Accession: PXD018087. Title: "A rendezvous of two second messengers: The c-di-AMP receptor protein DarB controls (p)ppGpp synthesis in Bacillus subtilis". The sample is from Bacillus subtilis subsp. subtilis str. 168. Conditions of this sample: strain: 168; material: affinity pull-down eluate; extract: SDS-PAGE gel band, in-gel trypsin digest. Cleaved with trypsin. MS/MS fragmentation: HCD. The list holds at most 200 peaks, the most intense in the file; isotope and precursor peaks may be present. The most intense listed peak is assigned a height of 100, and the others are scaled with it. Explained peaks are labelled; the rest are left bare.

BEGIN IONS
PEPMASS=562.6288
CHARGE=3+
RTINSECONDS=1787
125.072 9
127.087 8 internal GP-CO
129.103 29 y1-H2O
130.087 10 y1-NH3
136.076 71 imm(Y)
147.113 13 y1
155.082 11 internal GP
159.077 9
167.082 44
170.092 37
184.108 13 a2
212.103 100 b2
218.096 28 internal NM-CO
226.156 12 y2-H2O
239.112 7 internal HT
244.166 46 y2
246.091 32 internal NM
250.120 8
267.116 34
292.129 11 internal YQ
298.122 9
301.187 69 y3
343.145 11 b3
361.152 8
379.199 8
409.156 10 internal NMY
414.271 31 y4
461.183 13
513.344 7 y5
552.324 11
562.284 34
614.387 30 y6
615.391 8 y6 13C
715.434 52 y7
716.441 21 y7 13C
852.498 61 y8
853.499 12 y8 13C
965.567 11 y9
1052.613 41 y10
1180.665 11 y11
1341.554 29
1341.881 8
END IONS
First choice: PNMYQSLHTTVIGPK
Conf.: secure, 99%
Modified residues: none; Molecular formula: C75H120N20O22S; Calculated monoisotopic mass: 1684.8607 Da; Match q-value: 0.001; Protein: GTP pyrophosphokinase (relA, O54408); Precursor neutral mass: 1684.865 Da; Order taken from the database: P1-N2